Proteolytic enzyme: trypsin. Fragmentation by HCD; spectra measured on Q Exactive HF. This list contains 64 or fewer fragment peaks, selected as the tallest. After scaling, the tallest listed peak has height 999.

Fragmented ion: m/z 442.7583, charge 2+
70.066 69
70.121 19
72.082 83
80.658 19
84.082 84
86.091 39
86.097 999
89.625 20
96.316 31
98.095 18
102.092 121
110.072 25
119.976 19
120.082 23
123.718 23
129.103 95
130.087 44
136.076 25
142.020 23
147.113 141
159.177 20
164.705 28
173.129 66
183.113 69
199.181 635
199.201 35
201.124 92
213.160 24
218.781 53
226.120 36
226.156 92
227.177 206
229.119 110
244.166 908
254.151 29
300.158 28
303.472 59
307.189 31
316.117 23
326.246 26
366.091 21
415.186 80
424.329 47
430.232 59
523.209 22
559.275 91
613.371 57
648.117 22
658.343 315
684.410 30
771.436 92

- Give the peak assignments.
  {"147.113": "y1 +K", "244.166": "y2 +P", "430.232": "y4 +AD", "559.275": "y5 +E", "658.343": "y6 +V", "771.436": "y7 +I", "227.177": "b2 +LI", "326.246": "b3 +V", "129.103": "y1-H2O", "130.087": "y1-NH3", "226.156": "y2-H2O", "199.181": "a2", "201.124": "internal VE-CO", "213.160": "internal IV", "229.119": "internal VE", "300.158": "internal VEA", "316.117": "internal EAD", "415.186": "internal VEAD", "70.066": "imm. P", "72.082": "imm. V", "84.082": "imm. K-NH3", "86.097": "imm. L/I"}

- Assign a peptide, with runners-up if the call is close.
  * LIVEADPK, almost certain, 99%

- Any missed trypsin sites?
  The peptide contains none.

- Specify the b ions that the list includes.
  b2 and b3.

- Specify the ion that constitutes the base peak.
  m/z 86.097 corresponds to imm. L/I, i.e. the immonium ion of leucine or isoleucine.